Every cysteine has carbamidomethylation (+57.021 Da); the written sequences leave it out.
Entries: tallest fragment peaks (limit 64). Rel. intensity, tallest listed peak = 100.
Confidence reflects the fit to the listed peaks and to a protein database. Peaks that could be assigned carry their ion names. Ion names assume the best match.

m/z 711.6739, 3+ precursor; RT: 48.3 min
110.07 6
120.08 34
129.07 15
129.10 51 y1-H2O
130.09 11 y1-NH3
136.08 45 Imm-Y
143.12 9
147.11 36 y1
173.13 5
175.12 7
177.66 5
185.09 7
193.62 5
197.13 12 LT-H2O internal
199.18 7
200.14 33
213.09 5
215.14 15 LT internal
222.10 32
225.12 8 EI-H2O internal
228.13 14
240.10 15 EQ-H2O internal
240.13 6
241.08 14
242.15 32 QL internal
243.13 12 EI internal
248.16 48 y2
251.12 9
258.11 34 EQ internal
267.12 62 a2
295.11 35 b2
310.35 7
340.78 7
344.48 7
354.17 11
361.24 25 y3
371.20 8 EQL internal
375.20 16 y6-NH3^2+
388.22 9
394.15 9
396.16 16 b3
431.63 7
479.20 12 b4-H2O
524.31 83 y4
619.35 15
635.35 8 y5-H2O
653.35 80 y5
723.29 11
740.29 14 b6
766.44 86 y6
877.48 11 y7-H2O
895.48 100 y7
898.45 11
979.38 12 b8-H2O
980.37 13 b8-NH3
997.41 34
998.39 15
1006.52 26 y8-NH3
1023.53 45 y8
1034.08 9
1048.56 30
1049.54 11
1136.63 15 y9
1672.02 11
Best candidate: MYTTNQ[Deamidated]EQLQEIEYLTK (possible, 50%); else MYTTN[Deamidated]QEQLQEIEYLTK (possible, 45%)
The doubt is over which residue is modified.
From protein: Cerebellar degeneration-related protein 2 (CDR2, Q01850)

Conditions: Sampled organism(s): Homo sapiens. Fragmentation was done with HCD.